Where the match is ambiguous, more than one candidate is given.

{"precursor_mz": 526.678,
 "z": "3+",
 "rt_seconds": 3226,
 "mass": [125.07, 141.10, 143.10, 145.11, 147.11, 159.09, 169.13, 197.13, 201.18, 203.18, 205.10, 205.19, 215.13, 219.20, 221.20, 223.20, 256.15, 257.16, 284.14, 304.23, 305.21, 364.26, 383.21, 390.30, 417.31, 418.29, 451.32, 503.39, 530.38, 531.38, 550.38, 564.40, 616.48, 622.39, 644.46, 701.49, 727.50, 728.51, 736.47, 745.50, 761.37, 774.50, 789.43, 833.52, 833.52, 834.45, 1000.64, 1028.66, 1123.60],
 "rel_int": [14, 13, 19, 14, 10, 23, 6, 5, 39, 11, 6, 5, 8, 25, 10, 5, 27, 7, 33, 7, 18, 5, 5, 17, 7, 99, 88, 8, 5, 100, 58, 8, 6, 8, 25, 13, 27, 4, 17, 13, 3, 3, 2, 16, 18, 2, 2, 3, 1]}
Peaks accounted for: 531.38 [b2] | 418.29 [b1] | 451.32 [y1] | 550.38 [y2] | 727.50 [b4-H2O] | 644.46 [b3] | 159.09 [W immonium] | 305.21 [cleaved tag] | 736.47 [y3] | 390.30 [a1] | 833.52 [y4] | 745.50 [b4] | 503.39 [a2] | 616.48 [a3] | 1028.66 [b6]
Top hit: (itraq8)-LLLTPWVK(itraq8) - secure
Modified residues: an iTRAQ 8-plex tag on the N-terminus and an iTRAQ 8-plex tag on K8 | Chemical formula: C63[13C]14H128N16[15N]2O16 | Monoisotopic mass: 1577.0166 Da | Share of listed intensity explained: 60% | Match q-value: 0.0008 | Source protein: Eukaryotic translation initiation factor 3 subunit A (EIF3A, Q14152) | Species: Homo sapiens | Measured neutral mass: 1577.012 Da | Stretches of unproven order: none

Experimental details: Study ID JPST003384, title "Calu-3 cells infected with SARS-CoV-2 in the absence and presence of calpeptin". The sample under study is from Homo sapiens. Conditions of this sample: strain: Calu-3; material: cells. The sample was digested using trypsin. The measurements were made on TripleTOF 5600.